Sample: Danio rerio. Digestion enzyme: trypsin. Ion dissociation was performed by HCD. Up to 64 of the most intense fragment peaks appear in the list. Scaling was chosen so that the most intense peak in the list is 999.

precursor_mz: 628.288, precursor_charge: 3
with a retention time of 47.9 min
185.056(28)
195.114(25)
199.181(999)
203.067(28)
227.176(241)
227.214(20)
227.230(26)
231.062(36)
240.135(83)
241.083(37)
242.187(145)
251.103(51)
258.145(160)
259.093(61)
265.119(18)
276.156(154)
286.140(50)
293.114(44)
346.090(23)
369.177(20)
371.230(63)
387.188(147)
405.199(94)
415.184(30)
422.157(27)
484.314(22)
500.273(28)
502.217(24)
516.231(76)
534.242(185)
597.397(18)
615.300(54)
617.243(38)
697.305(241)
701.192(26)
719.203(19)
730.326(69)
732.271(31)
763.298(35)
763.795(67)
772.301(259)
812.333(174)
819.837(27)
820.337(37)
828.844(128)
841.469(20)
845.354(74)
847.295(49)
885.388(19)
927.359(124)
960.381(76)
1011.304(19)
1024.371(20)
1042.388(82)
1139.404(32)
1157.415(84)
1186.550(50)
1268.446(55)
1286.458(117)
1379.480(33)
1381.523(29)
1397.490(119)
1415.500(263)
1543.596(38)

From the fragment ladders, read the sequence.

Taking the precursor at m/z 628.288 with its charge of 3+, we get a neutral mass of 1881.842 Da.

Reading the y ions from the C-terminus, with water plus a proton (19.018) as the start:
y2 276.156: +257.138 = perhaps E + K, or R + T (order unknown)
y3 405.199: +129.043 = E
y4 534.242: +129.043 = E
y5 697.305: +163.063 = Y
y6 812.333: +115.028 = D
y7 927.359: +115.026 = D
y8 1042.388: +115.029 = D
y9 1157.415: +115.027 = D
y10 1286.458: +129.043 = E
y11 1415.500: +129.042 = E
y12 1543.596: +128.096 = K
From the last y ion to the whole peptide (MH+): 339.25 = residues left unassigned

Take a proton (1.007) as the start and read the b series from the N-terminus:
b2 227.176: +226.169 = a mass that would fit L/I + L/I
b? 597.397: +370.221 = residues left unassigned
b? 841.469: +244.072 = perhaps D + E, or M(+15.99) + P (order unknown)
b? 1186.550: +345.081 = residues left unassigned

Given the precursor mass, the b ion at 227.176 and the y ion at 1543.596 break bonds that are 113.08 apart: L/I

Reading, N- to C-terminus: <226.169>LKEEDDDDYEE<257.138> (unresolved stretches are given as masses). Read L as L or I.

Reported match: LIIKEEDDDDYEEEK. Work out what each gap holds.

- LI: calculated 226.168, observed 226.169
- EK: calculated 257.138, observed 257.138
The peptide's calculated mass is 1881.837 Da.

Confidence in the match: 99%
Assigned peaks: 276.16: y2, 405.20: y3, 534.24: y4, 697.31: y5, 812.33: y6, 927.36: y7, 1042.39: y8, 1157.42: y9, 1286.46: y10, 1415.50: y11, 1543.60: y12, 772.30: y12^2+, 828.84: y13^2+, 885.39: y14^2+, 227.18: b2, 597.40: b5, 841.47: b7, 1186.55: b10, 258.15: y2-18, 387.19: y3-18, 516.23: y4-18, 1024.37: y8-18, 1139.40: y9-18, 1268.45: y10-18, 1397.49: y11-18, 763.30: y12-18^2+, 763.80: y12-17^2+, 819.84: y13-18^2+, 820.34: y13-17^2+, 199.18: a2, 203.07: int DD-28, 231.06: int DD, 241.08: int EE-18, 242.19: int IK, 259.09: int EE, 265.12: int YE-28, 293.11: int YE, 346.09: int DDD, 371.23: int IKE, 422.16: int YEE, 484.31: int IIKE, 500.27: int IKEE, 502.22: int KEED